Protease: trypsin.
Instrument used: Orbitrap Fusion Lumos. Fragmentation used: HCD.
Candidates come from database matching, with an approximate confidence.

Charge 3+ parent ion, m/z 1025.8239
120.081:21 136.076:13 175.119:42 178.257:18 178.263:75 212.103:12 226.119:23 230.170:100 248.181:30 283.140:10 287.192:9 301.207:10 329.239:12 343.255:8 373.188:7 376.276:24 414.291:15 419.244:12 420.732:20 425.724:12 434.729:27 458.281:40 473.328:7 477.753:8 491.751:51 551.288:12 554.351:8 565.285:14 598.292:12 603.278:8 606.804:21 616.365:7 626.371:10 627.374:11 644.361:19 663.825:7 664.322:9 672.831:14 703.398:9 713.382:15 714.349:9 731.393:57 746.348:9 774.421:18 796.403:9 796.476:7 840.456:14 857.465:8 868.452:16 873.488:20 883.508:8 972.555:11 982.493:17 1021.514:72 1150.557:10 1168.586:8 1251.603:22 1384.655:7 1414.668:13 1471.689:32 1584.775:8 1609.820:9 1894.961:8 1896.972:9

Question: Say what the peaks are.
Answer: {"y1": 175.119, "y3": 419.244, "y6": 796.403, "y8": 1021.514, "y9": 1150.557, "y10": 1251.603, "y11": 1414.668, "y12": 1471.689, "y13": 1584.775, "b1": 343.255, "b2": 458.281, "b3": 644.361, "b4": 731.393, "b5": 868.452, "b5^2+": 434.729, "b6": 982.493, "b6^2+": 491.751, "b7^2+": 565.285, "b9^2+": 672.831, "b10^2+": 746.348, "b4-H2O": 713.382, "b5-H2O^2+": 425.724, "b8-H2O^2+": 606.804, "b9-H2O^2+": 663.825, "b9-NH3^2+": 664.322, "a3": 616.365, "a4": 703.398, "a5": 840.456, "int(PQ)": 226.119, "int(PQF)": 373.188, "int(PQFTE)": 603.278, "F immonium": 120.081, "Y immonium": 136.076, "tag ion": 230.170}

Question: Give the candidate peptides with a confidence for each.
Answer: [+229.1629]-LDWSHNFTNM[+15.9949]LGYTEPQFTELMR
Estimated confidence: near certain, 99%